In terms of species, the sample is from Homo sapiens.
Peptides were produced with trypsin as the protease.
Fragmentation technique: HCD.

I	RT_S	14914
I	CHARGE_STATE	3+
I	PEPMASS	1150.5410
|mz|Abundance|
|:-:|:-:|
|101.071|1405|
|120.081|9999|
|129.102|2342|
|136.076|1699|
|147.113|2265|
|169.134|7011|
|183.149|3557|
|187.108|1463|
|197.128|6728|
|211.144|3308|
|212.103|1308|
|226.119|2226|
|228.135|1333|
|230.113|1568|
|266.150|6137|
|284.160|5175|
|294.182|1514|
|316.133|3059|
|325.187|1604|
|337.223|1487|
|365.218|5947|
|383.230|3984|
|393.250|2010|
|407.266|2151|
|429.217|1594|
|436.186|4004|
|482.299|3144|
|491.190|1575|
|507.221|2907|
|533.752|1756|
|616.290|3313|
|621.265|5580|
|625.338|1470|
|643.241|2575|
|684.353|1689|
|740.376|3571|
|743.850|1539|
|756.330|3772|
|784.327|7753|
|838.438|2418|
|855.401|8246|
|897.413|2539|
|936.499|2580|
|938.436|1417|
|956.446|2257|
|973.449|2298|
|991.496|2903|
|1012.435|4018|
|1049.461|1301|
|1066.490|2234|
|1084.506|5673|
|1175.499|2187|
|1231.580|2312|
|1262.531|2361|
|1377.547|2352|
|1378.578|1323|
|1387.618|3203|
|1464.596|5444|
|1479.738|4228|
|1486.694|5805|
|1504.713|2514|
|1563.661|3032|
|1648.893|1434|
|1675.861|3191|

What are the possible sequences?
  (carb)-DAFEHIVTQFSSVPVSVVSDSYDIYNAC(cam)EK, 0.99

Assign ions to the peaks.
* 101.071 = immonium Q
* 120.081 = immonium F
* 129.102 = y1-H2O
* 136.076 = immonium Y
* 147.113 = y1
* 169.134 = internal-VP-CO
* 187.108 = internal-SV
* 197.128 = internal-VP
* 212.103 = internal-TQ-H2O
* 230.113 = internal-TQ
* 266.150 = internal-SVP-H2O
* 284.160 = internal-SVP
* 383.230 = internal-SVPV
* 436.186 = y3
* 482.299 = internal-PVSVV
* 507.221 = y4
* 533.752 = b9-H2O++
* 616.290 = b10++
* 621.265 = y5
* 643.241 = b5
* 743.850 = b13-H2O++
* 756.330 = b6
* 784.327 = y6
* 855.401 = b7
* 897.413 = y7
* 938.436 = b8-H2O
* 956.446 = b8
* 973.449 = y17++
* 1012.435 = y8
* 1066.490 = y19++
* 1084.506 = b9
* 1175.499 = y9
* 1231.580 = b10
* 1262.531 = y10
* 1377.547 = y11
* 1387.618 = b12-H2O
* 1464.596 = y12
* 1486.694 = b13-H2O
* 1504.713 = b13
* 1563.661 = y13

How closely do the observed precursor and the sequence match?
Error in ppm: +7.0 (calculated m/z 1150.5329).

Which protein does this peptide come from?
Nicotinamide phosphoribosyltransferase (NAMPT, P43490), residues 260 to 289.

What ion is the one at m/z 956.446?
The ion b8 accounts for m/z 956.446: the first 8 residues (DAFEHIVT), charge 1+.